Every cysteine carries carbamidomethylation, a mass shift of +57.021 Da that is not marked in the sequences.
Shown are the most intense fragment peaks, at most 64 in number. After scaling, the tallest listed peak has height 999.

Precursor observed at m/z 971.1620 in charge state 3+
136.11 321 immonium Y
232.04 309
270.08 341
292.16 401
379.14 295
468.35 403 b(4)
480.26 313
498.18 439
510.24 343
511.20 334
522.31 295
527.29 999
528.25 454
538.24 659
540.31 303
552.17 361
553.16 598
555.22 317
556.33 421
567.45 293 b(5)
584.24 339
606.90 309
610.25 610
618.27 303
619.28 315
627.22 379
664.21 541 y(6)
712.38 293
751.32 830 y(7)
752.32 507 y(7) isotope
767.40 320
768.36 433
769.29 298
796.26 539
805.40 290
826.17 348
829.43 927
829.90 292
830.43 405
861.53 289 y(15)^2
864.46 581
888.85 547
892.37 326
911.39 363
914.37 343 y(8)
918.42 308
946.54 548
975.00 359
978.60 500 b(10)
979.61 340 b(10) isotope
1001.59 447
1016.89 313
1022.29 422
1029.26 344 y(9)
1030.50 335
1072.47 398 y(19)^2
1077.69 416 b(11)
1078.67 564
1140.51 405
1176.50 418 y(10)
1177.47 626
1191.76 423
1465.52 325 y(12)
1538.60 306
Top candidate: KILLVGSGPIVIGQACEFDYSGTQACK [confident]
Modifications: only the fixed ones
Formula: C128H207N33O40S2
Calculated monoisotopic mass: 2910.4620 Da
Precursor error: +0.8 ppm
Matched intensity: 23%
Protein match: Carbamoyl phosphate synthase large chain (carB, Q110M4)
Residues: 9-35
Stretches of unproven order: K1-L4, G6-G8, P9-I10, G13-A15, C16-E17, G22-K27

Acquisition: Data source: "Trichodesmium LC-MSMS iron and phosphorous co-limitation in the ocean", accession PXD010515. Organism of origin: Trichodesmium erythraeum IMS101. Experimental condition: strain: IMS101. The digesting enzyme was trypsin. Instrument used: Orbitrap Fusion. Fragment masses are of low resolution, good to about 0.5 m/z.